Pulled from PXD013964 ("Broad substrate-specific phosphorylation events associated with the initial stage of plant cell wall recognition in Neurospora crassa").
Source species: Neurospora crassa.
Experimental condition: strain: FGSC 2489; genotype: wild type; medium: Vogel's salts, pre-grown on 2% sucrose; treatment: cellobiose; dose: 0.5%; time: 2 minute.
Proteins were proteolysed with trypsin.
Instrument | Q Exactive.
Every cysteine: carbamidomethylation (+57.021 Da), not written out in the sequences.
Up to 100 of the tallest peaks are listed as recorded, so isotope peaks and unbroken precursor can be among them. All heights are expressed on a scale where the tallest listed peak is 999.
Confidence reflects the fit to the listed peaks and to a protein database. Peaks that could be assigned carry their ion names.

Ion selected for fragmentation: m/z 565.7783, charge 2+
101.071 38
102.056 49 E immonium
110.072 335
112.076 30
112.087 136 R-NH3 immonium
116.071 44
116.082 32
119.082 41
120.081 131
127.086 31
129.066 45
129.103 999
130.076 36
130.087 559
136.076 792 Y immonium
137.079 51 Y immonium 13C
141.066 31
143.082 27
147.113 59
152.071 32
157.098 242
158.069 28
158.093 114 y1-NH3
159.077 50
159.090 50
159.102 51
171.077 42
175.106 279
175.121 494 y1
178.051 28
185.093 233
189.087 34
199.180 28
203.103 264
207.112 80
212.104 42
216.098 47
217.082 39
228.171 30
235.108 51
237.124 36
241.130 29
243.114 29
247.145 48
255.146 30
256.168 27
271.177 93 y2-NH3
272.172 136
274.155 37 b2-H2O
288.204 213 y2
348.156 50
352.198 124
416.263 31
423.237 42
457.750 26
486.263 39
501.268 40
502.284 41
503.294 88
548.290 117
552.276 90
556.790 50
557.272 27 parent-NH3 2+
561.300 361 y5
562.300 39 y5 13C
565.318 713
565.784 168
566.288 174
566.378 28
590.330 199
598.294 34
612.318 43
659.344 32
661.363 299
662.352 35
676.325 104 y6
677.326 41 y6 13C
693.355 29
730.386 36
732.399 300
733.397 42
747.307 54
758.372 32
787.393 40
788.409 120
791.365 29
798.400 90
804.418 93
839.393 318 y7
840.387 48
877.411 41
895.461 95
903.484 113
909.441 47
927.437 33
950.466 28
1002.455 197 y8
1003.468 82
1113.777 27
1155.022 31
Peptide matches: {"KYYDSGEIR": "99%"}
Formula: C50H75N13O17 | Mass error: +1.5 ppm | Intensity explained: 27% | Source protein: Ca3427-like PBP 2 domain-containing protein (NCU07738, Q7S0V4) | Residues: 191-199 | Species: Neurospora crassa | Precursor neutral mass: 1129.542 Da | Stretches of unproven order: S5-E7